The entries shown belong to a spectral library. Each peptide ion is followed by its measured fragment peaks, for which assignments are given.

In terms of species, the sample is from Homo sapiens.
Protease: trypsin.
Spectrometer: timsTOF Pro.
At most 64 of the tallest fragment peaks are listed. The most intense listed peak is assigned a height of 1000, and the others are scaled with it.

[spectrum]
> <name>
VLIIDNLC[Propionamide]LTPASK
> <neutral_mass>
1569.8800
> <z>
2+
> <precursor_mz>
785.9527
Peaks
213.162 129 b2
213.169 129
326.245 168 b3
384.220 51 y4-H2O
402.236 794 y4
442.231 47
455.284 53 int. LIID
456.244 109 int. IIDN
484.265 63
503.284 417 y5
525.266 84
538.291 48
552.302 67
555.315 119
567.337 68
569.327 108
603.282 61
604.307 48
608.285 48
616.367 232 y6
618.380 65
630.294 88
653.349 56
668.400 110 b6
670.865 47 y12-H2O^2+
672.405 61
727.899 52 y13-NH3^2+
736.418 49 y13^2+
737.417 64
754.885 79
764.458 75 b7-NH3
777.414 55
781.482 170 b7
782.503 58
790.414 483 y7
807.392 50
826.423 69
827.512 65
843.400 77
887.453 75
903.495 201 y8
913.462 92
977.490 74
1017.537 401 y9
1074.475 69
1085.553 52
1114.541 62 y10-H2O
1116.548 58
1132.564 1000 y10
1133.678 105
1228.644 113 y11-NH3
1245.648 759 y11
1256.622 56
1292.700 58
1344.802 122
1356.745 61
1358.730 246 y12
1359.710 70
1405.759 100
1471.785 93
1509.757 117
1569.877 217
1572.757 690
1574.826 86
ID confidence: high

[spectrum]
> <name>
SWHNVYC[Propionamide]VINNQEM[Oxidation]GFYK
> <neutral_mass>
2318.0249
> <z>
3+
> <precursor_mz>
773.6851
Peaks
310.177 76 y2
411.176 67 b3
428.691 64
457.247 37 y3
464.224 59
478.226 214
514.269 145 y4
516.738 131
525.222 51 b4
526.219 52
565.233 74 y9-NH3^2+
596.295 43 a5
597.298 52
598.263 38
622.281 50
624.289 259 b5
630.296 138 y10^2+
630.789 131
661.303 223 y5
677.301 49
693.311 88
726.344 95 y6-CH4SO
735.317 44
759.346 85
766.851 63 y12^2+
769.350 77 b6-H2O
787.354 332 b6
790.342 406 y6
792.372 100
798.336 46
829.872 41 b13^2+
856.372 285
902.378 54
910.425 41
918.400 107 y7
919.409 180
928.451 85
933.409 177 a7
955.443 210
961.400 497 b7
1015.415 51 y8-NH3
1032.441 362 y8
1033.486 59
1042.451 86 b8-H2O
1060.465 1000 b8
1082.494 76 y9-CH4SO
1129.460 223 y9-NH3
1145.556 77 a9
1146.489 895 y9
1157.456 161
1173.551 346 b9
1242.539 97 y10-NH3
1243.581 39
1259.573 71 y10
1260.575 127
1270.546 52 b10-NH3
1287.591 140 b10
1358.636 79 y11
1401.626 80 b11
1992.845 94 b16-NH3
2189.906 38
2255.031 94
2283.982 160
2302.011 371
ID confidence: high